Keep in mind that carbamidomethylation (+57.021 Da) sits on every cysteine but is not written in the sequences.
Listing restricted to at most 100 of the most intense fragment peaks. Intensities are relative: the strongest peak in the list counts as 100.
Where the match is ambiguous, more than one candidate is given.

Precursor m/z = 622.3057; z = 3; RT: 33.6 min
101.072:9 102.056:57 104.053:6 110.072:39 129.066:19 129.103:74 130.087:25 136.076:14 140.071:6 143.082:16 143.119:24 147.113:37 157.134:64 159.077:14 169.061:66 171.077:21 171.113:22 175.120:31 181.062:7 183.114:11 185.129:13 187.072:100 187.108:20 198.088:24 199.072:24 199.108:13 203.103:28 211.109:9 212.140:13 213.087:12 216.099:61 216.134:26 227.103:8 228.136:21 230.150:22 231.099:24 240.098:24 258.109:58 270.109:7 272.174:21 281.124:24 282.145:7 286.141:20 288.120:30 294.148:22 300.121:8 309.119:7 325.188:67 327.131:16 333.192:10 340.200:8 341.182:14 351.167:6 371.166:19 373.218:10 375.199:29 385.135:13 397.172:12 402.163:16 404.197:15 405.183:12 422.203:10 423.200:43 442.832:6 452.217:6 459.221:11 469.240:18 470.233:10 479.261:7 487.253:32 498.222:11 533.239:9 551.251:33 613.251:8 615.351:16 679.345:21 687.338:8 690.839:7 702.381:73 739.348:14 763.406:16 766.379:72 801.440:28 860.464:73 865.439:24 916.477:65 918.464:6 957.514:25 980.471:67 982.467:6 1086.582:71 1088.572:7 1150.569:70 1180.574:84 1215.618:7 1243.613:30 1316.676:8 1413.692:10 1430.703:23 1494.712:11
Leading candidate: unknown

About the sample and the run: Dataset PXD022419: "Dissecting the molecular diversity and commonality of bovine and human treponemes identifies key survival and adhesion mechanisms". Peptides were generated by digestion with trypsin. Which instrument? Q Exactive.